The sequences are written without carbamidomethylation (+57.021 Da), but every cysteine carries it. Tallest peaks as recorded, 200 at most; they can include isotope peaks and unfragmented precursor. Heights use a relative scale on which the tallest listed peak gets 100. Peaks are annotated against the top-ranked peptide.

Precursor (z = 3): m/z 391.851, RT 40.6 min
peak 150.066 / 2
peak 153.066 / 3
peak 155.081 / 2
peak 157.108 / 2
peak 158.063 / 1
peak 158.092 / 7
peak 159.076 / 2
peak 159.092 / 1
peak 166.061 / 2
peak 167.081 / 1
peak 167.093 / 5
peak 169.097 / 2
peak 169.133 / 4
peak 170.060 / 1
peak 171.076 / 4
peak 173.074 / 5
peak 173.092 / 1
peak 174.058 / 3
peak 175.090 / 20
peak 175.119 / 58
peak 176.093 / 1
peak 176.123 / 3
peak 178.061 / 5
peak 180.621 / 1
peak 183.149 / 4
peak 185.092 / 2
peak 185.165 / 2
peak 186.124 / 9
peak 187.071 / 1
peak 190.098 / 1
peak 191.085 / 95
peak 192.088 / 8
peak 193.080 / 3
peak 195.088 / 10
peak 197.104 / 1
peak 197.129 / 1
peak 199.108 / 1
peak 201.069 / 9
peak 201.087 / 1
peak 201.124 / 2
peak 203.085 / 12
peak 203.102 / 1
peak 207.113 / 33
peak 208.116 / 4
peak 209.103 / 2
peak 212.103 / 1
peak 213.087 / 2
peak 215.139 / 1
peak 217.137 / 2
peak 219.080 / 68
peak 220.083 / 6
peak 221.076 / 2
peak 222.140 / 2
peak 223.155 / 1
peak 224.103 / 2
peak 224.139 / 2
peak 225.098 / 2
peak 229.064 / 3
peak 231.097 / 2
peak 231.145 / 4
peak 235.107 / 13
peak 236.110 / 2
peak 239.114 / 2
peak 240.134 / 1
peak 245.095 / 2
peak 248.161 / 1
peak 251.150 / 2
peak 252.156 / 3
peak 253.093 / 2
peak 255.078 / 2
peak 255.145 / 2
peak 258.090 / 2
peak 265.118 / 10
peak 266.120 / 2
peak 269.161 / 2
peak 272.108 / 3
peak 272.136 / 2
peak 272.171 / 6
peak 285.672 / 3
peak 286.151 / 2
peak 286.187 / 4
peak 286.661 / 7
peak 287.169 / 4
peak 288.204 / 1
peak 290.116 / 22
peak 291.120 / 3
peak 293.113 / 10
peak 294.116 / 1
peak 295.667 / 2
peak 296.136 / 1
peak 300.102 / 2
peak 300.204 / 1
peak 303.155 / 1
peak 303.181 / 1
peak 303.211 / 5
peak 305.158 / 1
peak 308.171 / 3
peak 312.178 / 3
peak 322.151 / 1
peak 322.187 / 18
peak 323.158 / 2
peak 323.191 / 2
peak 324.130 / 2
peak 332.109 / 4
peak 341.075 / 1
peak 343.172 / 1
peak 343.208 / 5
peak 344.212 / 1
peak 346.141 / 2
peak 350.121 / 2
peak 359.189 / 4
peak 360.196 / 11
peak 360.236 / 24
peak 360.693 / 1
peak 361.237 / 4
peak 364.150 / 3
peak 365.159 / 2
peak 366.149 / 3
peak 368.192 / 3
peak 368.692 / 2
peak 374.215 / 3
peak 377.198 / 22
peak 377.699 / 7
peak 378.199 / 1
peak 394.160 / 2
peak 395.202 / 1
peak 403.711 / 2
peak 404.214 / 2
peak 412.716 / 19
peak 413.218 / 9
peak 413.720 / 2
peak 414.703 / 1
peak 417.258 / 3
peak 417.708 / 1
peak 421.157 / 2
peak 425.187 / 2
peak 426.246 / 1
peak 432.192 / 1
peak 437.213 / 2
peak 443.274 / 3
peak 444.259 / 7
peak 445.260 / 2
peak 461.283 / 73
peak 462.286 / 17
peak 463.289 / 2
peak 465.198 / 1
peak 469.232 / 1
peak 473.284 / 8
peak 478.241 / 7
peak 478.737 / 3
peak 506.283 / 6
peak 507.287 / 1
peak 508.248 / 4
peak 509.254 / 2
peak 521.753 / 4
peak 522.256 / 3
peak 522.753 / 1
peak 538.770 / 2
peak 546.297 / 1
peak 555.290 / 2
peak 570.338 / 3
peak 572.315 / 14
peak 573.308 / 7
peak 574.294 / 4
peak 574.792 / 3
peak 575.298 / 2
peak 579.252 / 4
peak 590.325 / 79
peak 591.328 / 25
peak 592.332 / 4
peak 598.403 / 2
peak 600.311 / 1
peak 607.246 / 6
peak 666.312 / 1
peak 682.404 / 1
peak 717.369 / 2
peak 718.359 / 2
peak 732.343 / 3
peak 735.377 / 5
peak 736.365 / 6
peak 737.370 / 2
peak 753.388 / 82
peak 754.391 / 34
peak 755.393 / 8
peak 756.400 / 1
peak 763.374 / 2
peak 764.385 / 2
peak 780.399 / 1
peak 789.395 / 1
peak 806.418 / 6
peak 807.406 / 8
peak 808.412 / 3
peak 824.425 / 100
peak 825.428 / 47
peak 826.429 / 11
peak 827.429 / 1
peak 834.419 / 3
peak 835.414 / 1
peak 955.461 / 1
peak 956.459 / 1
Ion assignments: y(1) +R 175.119 | y(2) +K 303.211 | y(3) +G 360.236 | y(3)^2 180.621 | y(4) +T 461.283 | y(4)^2 231.145 | y(5) +E 590.325 | y(5)^2 295.667 | y(6) +Y 753.388 | y(6)^2 377.198 | y(7) +A 824.425 | y(7)^2 412.716 | y(8) +M 955.461 | y(8)^2 478.241 | y(9)^2 +S 521.753 | b(2) +MS 219.080 | b(3) +M 350.121 | b(4) +A 421.157 | y(1)-18 157.108 | y(1)-17 158.092 | y(2)-17 286.187 | y(3)-17 343.208 | y(4)-18 443.274 | y(4)-17 444.259 | y(4)-18^2 222.140 | y(5)-18 572.315 | y(5)-18^2 286.661 | y(6)-18 735.377 | y(6)-17 736.365 | y(6)-18^2 368.192 | y(7)-18 806.418 | y(7)-17 807.406 | y(7)-18^2 403.711 | y(8)-18^2 469.232 | b(2)-18 201.069 | b(3)-18 332.109 | a(2) 191.085 | int(TG) 159.076 | int(MA-28) 175.090 | int(GK) 186.124 | int(MA) 203.085 | int(ET-28) 203.102 | int(AY-28) 207.113 | int(ET-18) 213.087 | int(ET) 231.097 | int(AY) 235.107 | int(YE-28) 265.118 | int(TGK-18) 269.161 | int(SMA-18) 272.108 | int(TGK) 287.169 | int(SMA) 290.116 | int(YE) 293.113 | int(AYE-18) 346.141 | int(AYE) 364.150 | int(MAY) 366.149 | int(YET) 394.160 | int(AYET) 465.198 | int(MA-28) iso1 176.093 | y(1) iso1 176.123 | a(2) iso1 192.088 | int(AY-28) iso1 208.116 | b(2) iso1 220.083 | int(AY) iso1 236.110 | int(YE-28) iso1 266.120 | int(SMA) iso1 291.120 | int(YE) iso1 294.116 | y(3)-17 iso1 344.212 | y(3) iso1 361.237 | y(6)-18^2 iso1 368.692 | y(6)^2 iso1 377.699 | y(6)^2 iso2 378.199 | y(7)-18^2 iso1 404.214 | y(7)^2 iso1 413.218 | y(7)^2 iso2 413.720 | y(4)-17 iso1 445.260 | y(4) iso1 462.286 | y(4) iso2 463.289 | y(9)^2 iso1 522.256 | y(9)^2 iso2 522.753 | y(5) iso1 591.328 | y(5) iso2 592.332 | y(6)-17 iso1 737.370 | y(6) iso1 754.391 | y(6) iso2 755.393 | y(6) iso3 756.400 | y(7)-17 iso1 808.412 | y(7) iso1 825.428 | y(7) iso2 826.429 | y(7) iso3 827.429 | y(8) iso1 956.459
Best hit: MSMAYETGKR, 0.99
Chemical formula: C48H80N14O16S2
Calculated mass: 1172.5318 Da
Explained intensity: 80%
From protein: Dihydroxy-acid dehydratase, putative (SPO2410, Q5LQS8)
Position in protein: 236-245
Taxon: Ruegeria pomeroyi
Order not fixed by the main ion series: none

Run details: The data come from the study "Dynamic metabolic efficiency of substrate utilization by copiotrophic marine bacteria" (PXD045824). The study covers Alteromonas macleodii and Ruegeria pomeroyi DSS-3. Experimental condition: strain: DSS-3; material: cells; medium: glucose + acetate. The enzyme used for digestion was trypsin. Tandem mass spectra were obtained on Orbitrap Fusion.